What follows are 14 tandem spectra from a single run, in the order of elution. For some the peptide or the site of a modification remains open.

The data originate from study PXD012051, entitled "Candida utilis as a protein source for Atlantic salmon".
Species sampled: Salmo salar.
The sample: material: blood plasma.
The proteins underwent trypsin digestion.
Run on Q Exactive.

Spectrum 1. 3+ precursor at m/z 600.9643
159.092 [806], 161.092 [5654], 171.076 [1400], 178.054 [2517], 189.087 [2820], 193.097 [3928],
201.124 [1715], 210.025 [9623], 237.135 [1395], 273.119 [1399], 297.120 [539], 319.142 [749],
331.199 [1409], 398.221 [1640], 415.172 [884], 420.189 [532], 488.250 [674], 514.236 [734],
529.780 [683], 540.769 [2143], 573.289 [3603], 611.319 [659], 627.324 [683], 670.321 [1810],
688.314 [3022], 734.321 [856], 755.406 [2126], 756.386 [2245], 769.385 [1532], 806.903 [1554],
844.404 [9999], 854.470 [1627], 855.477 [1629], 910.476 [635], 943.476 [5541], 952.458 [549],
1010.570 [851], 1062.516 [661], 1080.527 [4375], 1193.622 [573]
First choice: TSTGNFLHVGVDSN[Ammonia-loss]ELK
Confidence in the match: more likely than not, 70%
Ion assignments:
161.092	a2+
171.076	b2-H2O+
189.087	b2+
237.135	internal-HV
273.119	internal-TGN
319.142	internal-GNF
398.221	internal-FLH
420.189	internal-TGNF
540.769	y10++
573.289	y5+
688.314	y6+
756.386	y14++
806.903	y15++
844.404	y8+
943.476	y9+
1062.516	y10-H2O+
1080.527	y10+
1193.622	y11+

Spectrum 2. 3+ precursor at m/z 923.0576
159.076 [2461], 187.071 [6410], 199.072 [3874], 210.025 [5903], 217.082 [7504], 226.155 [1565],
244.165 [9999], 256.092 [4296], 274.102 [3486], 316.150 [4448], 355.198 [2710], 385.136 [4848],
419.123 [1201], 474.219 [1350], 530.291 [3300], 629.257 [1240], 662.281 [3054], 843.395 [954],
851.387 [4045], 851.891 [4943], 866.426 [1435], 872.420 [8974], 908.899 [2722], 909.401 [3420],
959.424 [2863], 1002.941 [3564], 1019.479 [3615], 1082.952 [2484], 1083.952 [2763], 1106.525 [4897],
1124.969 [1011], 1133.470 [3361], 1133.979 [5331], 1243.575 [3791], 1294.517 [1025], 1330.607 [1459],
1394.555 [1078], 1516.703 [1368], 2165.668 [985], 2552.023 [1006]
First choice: GESEVTC[Carbamidomethyl]STN[Deamidated]GQWSHSFPIC[Carbamidomethyl]EEPK
Confidence in the match: almost certain, 98%
Monoisotopic mass: 2766.1538 Da; Matched intensity: 85%
Ion assignments:
159.076	a2+
187.071	b2+
199.072	internal-ES-H2O
217.082	internal-ES
226.155	y2-H2O+
244.165	y2+
256.092	b3-H2O+
274.102	b3+
316.150	internal-SEV
355.198	y3-H2O+
385.136	b4-H2O+
419.123	internal-C[Carbamidomethyl]EE
629.257	internal-PIC[Carbamidomethyl]EE
662.281	y5+
851.387	y14++
851.891	y14++ M+1
872.420	y7+
908.899	y15++
909.401	y15++ M+1
959.424	y16++
1002.941	y17++
1019.479	y8+
1082.952	y18++
1106.525	y9+
1133.470	b20++
1133.979	b20++ M+1
1243.575	y10+
1330.607	y11+
1516.703	y12+

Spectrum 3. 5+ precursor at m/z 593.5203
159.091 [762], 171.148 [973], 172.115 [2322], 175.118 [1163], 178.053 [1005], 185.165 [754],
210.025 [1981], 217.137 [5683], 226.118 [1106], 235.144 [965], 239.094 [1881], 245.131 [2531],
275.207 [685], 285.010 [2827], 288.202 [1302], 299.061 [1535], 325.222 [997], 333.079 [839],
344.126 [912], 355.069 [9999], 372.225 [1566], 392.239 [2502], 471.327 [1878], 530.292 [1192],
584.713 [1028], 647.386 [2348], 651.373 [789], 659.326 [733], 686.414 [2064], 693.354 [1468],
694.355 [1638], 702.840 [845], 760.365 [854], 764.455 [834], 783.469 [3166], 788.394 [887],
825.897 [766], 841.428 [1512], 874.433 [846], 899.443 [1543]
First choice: MLVVYPQTKAYFSHWASVAPGSAPVKK at M+1
Confidence in the match: about even, 60%
Ion assignments:
159.091	W immonium
217.137	a2+
226.118	internal-APG
245.131	b2+
275.207	y2+
325.222	internal-PVK
392.239	y8++
471.327	y4+
686.414	y7+
783.469	y8+

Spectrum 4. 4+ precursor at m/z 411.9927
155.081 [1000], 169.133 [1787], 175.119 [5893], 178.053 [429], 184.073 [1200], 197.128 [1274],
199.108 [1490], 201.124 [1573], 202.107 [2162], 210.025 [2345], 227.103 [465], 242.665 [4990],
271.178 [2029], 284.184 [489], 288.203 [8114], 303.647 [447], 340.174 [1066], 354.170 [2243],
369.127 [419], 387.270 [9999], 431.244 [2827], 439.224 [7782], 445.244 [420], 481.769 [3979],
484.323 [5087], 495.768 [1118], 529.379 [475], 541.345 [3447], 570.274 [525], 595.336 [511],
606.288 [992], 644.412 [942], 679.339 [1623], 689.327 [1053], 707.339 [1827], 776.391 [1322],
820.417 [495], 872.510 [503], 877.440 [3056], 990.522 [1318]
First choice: TPEELHLGILGPVIR at M+1
Confidence in the match: almost certain, 99%
Monoisotopic mass: 1642.9406 Da; Matched intensity: 76%
Ion assignments:
155.081	internal-GP
169.133	internal-PV-CO
175.119	y1+
197.128	internal-PV
199.108	b2+
227.103	internal-PE
242.665	y4++
271.178	y5++
288.203	y2+
354.170	b6++
387.270	y3+
439.224	b8++
484.323	y4+
495.768	b9++
541.345	y5+
570.274	b5+
606.288	internal-PEELH
679.339	a6+
689.327	b6-H2O+
707.339	b6+
820.417	b7+
877.440	b8+
990.522	b9+

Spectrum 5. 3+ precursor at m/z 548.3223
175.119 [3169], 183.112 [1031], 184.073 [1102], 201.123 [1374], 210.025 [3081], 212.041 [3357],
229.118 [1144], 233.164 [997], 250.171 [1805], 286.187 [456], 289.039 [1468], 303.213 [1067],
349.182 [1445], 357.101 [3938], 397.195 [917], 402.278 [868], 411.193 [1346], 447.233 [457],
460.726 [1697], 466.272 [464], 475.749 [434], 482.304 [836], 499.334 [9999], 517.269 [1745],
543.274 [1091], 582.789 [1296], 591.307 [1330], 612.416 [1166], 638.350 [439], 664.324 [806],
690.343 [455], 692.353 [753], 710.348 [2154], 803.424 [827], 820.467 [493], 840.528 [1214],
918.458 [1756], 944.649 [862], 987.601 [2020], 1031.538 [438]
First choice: LDADKIFDLLPVK[Formyl]K
Confidence in the match: highly likely, 90%
Monoisotopic mass: 1641.9342 Da; Matched intensity: 21%
Ion assignments:
201.123	a2+
229.118	b2+
402.278	y3+
482.304	y4-NH3+
543.274	b5+
612.416	y5+
638.350	b6-H2O+
803.424	b7+
840.528	y7+
918.458	b8+
987.601	y8+
1031.538	b9+

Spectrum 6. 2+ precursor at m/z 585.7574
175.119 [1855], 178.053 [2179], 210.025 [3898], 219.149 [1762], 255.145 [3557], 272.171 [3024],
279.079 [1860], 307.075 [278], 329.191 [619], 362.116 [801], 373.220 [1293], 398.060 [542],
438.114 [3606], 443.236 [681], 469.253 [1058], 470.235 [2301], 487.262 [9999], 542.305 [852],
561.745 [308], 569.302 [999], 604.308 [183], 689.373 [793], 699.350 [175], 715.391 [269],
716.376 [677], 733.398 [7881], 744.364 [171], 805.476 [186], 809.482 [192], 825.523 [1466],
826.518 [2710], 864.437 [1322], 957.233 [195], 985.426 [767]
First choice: no reliable match

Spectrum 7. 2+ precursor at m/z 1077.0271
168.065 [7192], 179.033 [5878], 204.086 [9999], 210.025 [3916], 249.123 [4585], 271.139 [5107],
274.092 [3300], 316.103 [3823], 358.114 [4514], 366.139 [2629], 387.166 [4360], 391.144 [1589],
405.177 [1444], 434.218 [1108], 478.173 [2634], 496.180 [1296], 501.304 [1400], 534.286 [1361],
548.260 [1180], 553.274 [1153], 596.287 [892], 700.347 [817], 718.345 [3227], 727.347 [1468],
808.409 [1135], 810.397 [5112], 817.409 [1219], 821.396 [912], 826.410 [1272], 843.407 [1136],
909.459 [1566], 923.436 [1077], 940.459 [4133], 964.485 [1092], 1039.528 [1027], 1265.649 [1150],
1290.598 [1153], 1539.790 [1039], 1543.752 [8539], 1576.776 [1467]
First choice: FTC[Carbamidomethyl]SIPGVYYFVFHSEAK at M+1
Confidence in the match: highly likely, 90%
Monoisotopic mass: 2151.0135 Da; Matched intensity: 26%
Ion assignments:
249.123	b2+
391.144	b3-H2O+
434.218	y4+
478.173	b4-H2O+
496.180	b4+
553.274	y5-H2O+
700.347	y6-H2O+
718.345	y6+
817.409	y7+
964.485	y8+
1290.598	y10+
1543.752	y13+

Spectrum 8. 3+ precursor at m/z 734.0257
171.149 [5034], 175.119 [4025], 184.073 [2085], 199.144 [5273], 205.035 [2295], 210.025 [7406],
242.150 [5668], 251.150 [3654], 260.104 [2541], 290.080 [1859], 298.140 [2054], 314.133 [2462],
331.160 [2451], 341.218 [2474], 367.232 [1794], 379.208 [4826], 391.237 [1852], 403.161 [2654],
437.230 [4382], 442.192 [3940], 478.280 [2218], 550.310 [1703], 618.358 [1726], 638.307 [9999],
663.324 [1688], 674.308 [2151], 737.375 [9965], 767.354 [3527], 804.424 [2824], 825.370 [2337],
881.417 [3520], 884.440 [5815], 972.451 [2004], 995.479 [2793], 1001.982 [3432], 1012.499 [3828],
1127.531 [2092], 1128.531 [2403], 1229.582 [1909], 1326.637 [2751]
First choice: LHWLFESSNIC[Carbamidomethyl]ELYLM[Oxidation]K at M+1
Confidence in the match: about even, 55%
Ion assignments:
251.150	b2+
437.230	b3+
550.310	b4+
825.370	y13++
972.451	y7+

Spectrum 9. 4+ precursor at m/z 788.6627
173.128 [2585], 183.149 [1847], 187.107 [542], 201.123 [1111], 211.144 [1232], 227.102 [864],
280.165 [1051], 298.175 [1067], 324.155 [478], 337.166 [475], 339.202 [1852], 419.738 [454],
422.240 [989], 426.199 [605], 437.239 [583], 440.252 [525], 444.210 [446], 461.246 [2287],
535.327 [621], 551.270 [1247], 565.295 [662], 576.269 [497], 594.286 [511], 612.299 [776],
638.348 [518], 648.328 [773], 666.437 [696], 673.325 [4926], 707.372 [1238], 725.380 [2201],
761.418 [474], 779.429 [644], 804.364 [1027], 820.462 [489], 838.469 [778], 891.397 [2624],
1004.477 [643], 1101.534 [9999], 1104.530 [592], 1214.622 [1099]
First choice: TVGDAPALLSSEP[Oxidation]EPIQTLIPLSMPDANTR at M+2
Confidence in the match: about even, 45%
Close rivals: TVGDAPALLSSEPEP[Oxidation]IQTLIPLSMPDANTR at M+2 [about even, 45%]
These differ only in where the modification sits.
Ion assignments, taking the likeliest candidate:
173.128	a2+
183.149	internal-PI-CO
201.123	b2+
211.144	internal-PI
227.102	internal-EP
280.165	internal-PLS-H2O
298.175	internal-PLS
337.166	y6++
339.202	internal-PIQ
426.199	b5-H2O+
440.252	internal-PIQT
444.210	b5+
461.246	y4+
551.270	y10++
576.269	y5+
594.286	b7-H2O+
612.299	b7+
673.325	y6+
707.372	b8-H2O+
725.380	b8+
804.364	y7+
820.462	b9-H2O+
838.469	b9+
891.397	y8+
1004.477	y9+
1101.534	y10+
1214.622	y11+

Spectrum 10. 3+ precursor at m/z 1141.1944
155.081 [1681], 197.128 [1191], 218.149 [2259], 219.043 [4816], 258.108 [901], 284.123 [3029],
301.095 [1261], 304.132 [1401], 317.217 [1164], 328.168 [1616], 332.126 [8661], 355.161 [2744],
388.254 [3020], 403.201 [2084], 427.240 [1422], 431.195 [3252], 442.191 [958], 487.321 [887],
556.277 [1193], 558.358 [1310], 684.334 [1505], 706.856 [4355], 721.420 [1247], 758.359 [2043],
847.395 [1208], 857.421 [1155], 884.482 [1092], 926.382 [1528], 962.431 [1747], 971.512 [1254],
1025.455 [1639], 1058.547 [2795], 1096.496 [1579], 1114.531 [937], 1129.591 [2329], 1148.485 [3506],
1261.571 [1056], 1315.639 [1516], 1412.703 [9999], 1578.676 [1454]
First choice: no reliable match

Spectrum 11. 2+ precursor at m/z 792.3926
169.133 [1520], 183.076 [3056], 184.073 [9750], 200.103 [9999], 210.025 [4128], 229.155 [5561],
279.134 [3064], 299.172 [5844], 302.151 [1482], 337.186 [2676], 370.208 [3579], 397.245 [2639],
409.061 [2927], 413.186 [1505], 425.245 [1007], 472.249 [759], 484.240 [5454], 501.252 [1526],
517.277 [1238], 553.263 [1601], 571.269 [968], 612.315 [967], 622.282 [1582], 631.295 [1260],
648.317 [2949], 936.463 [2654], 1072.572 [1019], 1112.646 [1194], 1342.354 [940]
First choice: AQVAMFPLSGESSLF
Confidence in the match: highly likely, 90%
Monoisotopic mass: 1582.7701 Da; Matched intensity: 47%
Ion assignments:
183.076	b2-NH3+
200.103	b2+
299.172	b3+
302.151	internal-VAM
370.208	b4+
484.240	internal-PLSGE
501.252	b5+
571.269	internal-PLSGES
631.295	b6-NH3+
648.317	b6+
936.463	y9+

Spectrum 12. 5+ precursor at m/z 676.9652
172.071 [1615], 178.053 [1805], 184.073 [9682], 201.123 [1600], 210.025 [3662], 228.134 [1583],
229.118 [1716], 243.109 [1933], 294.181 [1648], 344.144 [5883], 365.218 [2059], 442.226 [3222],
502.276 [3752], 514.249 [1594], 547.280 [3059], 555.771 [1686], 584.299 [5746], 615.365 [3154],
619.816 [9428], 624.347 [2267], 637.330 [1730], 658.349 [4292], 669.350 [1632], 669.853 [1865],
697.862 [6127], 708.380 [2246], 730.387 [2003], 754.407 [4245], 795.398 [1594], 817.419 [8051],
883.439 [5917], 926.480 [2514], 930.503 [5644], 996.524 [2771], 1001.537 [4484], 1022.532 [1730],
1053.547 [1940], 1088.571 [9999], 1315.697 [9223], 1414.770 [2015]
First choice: KHGSTIMGAIGNAVGLIDDLVGGLSALSDLHAFK at M+3
Confidence in the match: almost certain, 99%
Monoisotopic mass: 3376.7813 Da; Matched intensity: 79%
Ion assignments:
172.071	internal-GN
201.123	internal-LS
228.134	internal-AVG
229.118	internal-ID
243.109	internal-GNA
294.181	y2+
344.144	internal-IDD
365.218	y3+
442.226	b9++
502.276	y4+
584.299	b12++
615.365	y5+
619.816	b13++
624.347	b6+
658.349	y13++
669.350	b14++
669.853	b14++ M+1
697.862	b15++
730.387	y6+
754.407	b16++
817.419	y7+
883.439	b9+
930.503	y8+
996.524	b10+
1001.537	y9+
1053.547	b11+
1088.571	y10+
1315.697	y13+
1414.770	y14+

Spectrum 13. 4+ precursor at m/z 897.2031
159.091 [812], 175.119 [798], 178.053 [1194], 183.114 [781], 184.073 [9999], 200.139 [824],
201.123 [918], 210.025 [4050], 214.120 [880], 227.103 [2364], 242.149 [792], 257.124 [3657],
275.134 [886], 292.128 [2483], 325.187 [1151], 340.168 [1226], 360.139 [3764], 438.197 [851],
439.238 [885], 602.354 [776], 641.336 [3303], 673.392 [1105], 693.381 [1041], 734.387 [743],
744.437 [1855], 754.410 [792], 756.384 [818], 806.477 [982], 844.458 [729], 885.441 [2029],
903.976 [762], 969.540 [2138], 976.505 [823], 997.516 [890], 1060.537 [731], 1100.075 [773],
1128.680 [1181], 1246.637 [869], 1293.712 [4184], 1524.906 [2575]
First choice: NLDGLLQMPYGC[Carbamidomethyl]GEQNMALLAPNIYILEYLR at M+3
Confidence in the match: about even, 55%
Ion assignments:
175.119	y1+
200.139	a2+
693.381	y5+
754.410	b7+
806.477	y6+
885.441	b8+
969.540	y7+
1293.712	y10+

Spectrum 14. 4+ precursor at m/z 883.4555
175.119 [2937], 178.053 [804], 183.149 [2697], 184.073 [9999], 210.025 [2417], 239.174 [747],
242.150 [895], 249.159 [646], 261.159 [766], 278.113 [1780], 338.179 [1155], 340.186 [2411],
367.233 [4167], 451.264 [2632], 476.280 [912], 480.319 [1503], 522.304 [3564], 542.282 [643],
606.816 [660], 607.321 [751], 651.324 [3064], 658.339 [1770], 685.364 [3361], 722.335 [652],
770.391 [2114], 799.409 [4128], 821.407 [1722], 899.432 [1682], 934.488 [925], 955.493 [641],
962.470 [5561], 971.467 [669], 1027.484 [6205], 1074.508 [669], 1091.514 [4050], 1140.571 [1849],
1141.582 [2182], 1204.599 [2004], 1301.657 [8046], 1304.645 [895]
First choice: VKDSDLYLTENFLQFLTSLPLEYNYALYR at M+2
Confidence in the match: more likely than not, 80%
Close rivals: VKDSDLYLTEN[Deamidated]FLQFLTSLPLEYNYALYR at M+1 [less likely, 5%]
A deamidated peptide is hard to tell from a heavier isotope of the unmodified one.
Ion assignments, taking the likeliest candidate:
175.119	y1+
242.150	internal-LQ
261.159	internal-FL
278.113	internal-YN
338.179	y2+
340.186	internal-PLE
451.264	y3+
522.304	y4+
651.324	y10++
658.339	b6+
685.364	y5+
799.409	y6+
821.407	b7+
934.488	b8+
955.493	b16-NH3++
962.470	y7+
1091.514	y8+
1204.599	y9+
1301.657	y10+